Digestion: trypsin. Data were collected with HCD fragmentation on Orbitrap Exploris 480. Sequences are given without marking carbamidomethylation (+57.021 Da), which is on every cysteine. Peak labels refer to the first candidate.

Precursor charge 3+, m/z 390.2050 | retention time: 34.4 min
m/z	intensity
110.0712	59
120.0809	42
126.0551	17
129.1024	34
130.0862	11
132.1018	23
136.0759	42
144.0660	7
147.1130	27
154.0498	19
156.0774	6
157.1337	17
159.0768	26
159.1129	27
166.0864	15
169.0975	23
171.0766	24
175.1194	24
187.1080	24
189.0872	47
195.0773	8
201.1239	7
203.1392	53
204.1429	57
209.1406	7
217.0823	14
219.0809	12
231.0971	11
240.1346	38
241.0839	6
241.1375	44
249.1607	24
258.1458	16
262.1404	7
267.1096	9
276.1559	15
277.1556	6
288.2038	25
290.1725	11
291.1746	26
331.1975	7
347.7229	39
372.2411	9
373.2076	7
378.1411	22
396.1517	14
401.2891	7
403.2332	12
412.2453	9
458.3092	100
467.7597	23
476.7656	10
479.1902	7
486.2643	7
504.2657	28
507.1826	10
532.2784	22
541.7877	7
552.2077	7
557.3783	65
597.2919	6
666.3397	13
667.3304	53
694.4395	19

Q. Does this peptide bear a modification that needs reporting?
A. The answer is no.

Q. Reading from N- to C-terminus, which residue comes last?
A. That is arginine (R).

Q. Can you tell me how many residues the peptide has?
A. Residue count: 10.

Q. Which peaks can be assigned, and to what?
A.
m/z 175.1194: y(1) +R
m/z 288.2038: y(2) +L
m/z 401.2891: y(3) +L
m/z 458.3092: y(4) +G
m/z 557.3783: y(5) +V
m/z 694.4395: y(6) +H
m/z 347.7229: y(6)²⁺
m/z 412.2453: y(7)²⁺ +E
m/z 476.7656: y(8)²⁺ +E
m/z 217.0823: b(2) +SE
m/z 467.7597: y(8)-H2O²⁺
m/z 532.2784: y(9)-H2O²⁺
m/z 189.0872: a(2)
m/z 378.1411: int. EEH-H2O
m/z 396.1517: int. EEH
m/z 110.0712: immonium H

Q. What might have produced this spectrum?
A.
#1 SEEEHVGLLR [0.99]

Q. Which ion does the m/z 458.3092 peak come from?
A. The ion observed at m/z 458.3092 is y(4). It represents the last 4 residues (GLLR), charge 1+.

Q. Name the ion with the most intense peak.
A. What appears at m/z 458.3092 is y(4), namely the last 4 residues (GLLR), charge 1+.

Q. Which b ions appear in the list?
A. b2.